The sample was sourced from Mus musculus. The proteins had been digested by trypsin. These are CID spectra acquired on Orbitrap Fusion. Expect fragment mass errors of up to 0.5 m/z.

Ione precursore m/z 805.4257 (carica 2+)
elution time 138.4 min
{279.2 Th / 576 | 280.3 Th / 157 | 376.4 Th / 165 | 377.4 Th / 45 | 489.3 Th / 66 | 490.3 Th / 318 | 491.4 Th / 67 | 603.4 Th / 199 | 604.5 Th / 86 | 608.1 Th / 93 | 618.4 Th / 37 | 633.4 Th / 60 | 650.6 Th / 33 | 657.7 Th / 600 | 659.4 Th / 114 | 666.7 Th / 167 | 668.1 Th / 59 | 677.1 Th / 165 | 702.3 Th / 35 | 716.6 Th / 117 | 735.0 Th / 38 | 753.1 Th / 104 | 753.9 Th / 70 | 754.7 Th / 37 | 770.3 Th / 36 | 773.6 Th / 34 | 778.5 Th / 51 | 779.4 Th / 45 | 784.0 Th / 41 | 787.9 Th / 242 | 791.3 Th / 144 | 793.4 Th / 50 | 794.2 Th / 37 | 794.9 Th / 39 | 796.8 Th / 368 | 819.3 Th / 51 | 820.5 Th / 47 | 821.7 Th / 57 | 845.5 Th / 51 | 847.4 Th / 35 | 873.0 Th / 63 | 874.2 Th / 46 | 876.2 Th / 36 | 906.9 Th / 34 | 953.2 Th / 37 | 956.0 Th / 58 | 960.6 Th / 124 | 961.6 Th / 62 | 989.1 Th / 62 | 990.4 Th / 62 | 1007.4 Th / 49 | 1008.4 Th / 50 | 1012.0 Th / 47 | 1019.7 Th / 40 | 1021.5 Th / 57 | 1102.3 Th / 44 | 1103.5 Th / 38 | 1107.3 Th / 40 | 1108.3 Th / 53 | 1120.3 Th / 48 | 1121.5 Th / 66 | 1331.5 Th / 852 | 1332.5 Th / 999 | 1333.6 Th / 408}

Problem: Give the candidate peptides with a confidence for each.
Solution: AWSGTFDELLNK[TMT6plex]
Estimated probability: 99%

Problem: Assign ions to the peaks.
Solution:
376.4 y1
377.4 y1 isotope
490.3 y2
491.4 y2 isotope
603.4 y3
604.5 y3 isotope
677.1 y10++
716.6 y4
796.8 p-H2O++
845.5 y5
960.6 y6
961.6 y6 isotope
1007.4 b9

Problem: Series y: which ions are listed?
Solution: y1, y2, y3, y4, y5, y6 and y10.

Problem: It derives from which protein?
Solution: Cationic amino acid transporter 2 (Slc7a2, P18581), residues 133 to 144.